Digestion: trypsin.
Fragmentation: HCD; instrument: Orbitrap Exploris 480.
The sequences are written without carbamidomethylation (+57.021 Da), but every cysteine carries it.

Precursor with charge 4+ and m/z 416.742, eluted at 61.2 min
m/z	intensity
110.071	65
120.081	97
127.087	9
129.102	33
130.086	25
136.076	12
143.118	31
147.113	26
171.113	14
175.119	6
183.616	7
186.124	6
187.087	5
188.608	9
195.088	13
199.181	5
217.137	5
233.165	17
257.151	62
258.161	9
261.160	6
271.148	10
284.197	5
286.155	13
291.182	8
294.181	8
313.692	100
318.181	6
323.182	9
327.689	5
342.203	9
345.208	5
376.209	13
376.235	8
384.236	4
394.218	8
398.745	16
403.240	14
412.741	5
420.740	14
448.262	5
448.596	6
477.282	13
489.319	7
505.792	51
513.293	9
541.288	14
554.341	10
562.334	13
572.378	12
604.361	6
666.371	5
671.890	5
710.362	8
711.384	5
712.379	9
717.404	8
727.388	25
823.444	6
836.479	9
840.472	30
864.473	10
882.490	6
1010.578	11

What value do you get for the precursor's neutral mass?
1662.939 Da, which is the difference m/z − 1.00728 multiplied by 4.

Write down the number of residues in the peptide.
14 amino acid residues.

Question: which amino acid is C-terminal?
K = lysine.

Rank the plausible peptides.
HGKAFLGLLNRYFK
Confidence in the match: confident, 99%
Next best: none close

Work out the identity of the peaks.
- immonium H, 110.071
- immonium F, 120.081
- y1-H2O, 129.102
- y1-NH3, 130.086
- immonium Y, 136.076
- internal LG-CO, 143.118
- y1, 147.113
- internal LG, 171.113
- internal GK, 186.124
- b4-H2O 2+, 188.608
- b2, 195.088
- internal FL-CO, 233.165
- internal FL, 261.160
- b5 2+, 271.148
- internal LGL, 284.197
- y2, 294.181
- internal FLG, 318.181
- b3, 323.182
- b6 2+, 327.689
- b4-H2O, 376.209
- internal LNR, 384.236
- b4, 394.218
- b11 3+, 403.240
- b8 2+, 412.741
- y6 2+, 420.740
- y7 2+, 477.282
- y8 2+, 505.792
- a5, 513.293
- b5, 541.288
- y9 2+, 562.334
- b11 2+, 604.361
- y5-NH3, 710.362
- y5, 727.388
- y6-NH3, 823.444
- y6, 840.472
- y8, 1010.578

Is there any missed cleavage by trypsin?
Yes, 2: after K3 and R11.

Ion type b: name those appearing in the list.
b2, b3, b4, b5, b6, b8 and b11.

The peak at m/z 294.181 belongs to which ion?
Assignment for m/z 294.181: y2, i.e. the last 2 residues (FK), charge 1+.